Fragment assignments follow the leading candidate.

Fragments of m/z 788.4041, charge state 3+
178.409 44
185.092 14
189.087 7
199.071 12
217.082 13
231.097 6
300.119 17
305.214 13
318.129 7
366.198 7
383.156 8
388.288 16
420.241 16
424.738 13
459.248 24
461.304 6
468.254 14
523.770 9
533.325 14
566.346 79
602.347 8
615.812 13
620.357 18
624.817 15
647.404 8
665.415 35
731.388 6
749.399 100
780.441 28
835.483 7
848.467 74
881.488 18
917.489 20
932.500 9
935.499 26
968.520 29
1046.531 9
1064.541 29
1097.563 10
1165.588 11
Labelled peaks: y_2 +K[TMTpro]D 566.346, y_3 +V 665.415, y_4 +D 780.441, y_5 +T 881.488, y_6 +S 968.520, y_7 +E 1097.563, b_1 +[TMTpro]-D 420.241, b_2 +L 533.325, b_3 +S 620.357, b_4 +E 749.399, b_5 +V 848.467, b_6 +S 935.499, b_7 +E 1064.541, b_8 +T 1165.588, y_3-H2O 647.404, b_3-H2O 602.347, b_4-H2O 731.388, b_6-H2O 917.489, b_7-H2O 1046.531, internal ST 189.087, internal SE-H2O 199.071, internal SE 217.082, internal ET 231.097, internal SET-H2O 300.119, internal SET 318.129, whole tag 305.214
Possible peptides:
1. [TMTpro]-DLSEVSETTESTDVK[TMTpro]D (99%)
Molecular formula: C86[13C]14H165N19[15N]4O41; Intensity explained: 76%; Cleavages seen: 14 of 15

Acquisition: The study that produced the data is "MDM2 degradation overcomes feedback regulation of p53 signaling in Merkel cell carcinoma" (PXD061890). Material from Homo sapiens was analysed. Cells lysed in 8 M urea/EPPS, reduced (TCEP), alkylated (iodoacetamide), methanol-chloroform precipitated, trypsin digested, TMT labelled and fractionated; analysed on Orbitrap Fusion Lumos. Proteins were digested with trypsin. Acquisition: HCD on Orbitrap Fusion Lumos.